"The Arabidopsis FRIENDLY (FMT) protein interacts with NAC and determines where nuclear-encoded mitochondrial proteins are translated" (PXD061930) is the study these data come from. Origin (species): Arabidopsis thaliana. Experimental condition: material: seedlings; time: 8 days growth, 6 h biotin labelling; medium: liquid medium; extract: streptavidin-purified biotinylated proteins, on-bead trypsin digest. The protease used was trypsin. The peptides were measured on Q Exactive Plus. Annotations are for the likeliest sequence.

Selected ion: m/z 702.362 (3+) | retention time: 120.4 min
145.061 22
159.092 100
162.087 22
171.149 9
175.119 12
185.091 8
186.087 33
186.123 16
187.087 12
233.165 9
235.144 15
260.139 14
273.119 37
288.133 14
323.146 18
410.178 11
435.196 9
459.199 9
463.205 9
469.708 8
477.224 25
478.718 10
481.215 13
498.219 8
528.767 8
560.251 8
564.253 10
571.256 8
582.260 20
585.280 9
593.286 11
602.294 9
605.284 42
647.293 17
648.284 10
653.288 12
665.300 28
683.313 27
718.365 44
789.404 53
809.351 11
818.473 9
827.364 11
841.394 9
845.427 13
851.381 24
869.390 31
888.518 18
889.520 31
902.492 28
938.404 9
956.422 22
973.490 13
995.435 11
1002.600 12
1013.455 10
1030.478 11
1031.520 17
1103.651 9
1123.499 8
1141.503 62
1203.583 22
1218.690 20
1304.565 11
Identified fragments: y1 (175.119), y4 (477.224), y5 (605.284), y6 (718.365), y7 (789.404), y8 (902.492), y9 (1031.520), b7 (845.427), b8 (973.490), b10 (1203.583), b10++ (602.294), b9-H2O++ (528.767), b10-H2O++ (593.286), a2 (233.165)
ID: LFYHGLNQTELALQNMGR
Conf.: almost certain, 99%
Alternatives: none
Calculated mass: 2104.0524 Da
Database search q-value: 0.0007
Observed mass: 2104.064 Da
Termini: one end was not made by the enzyme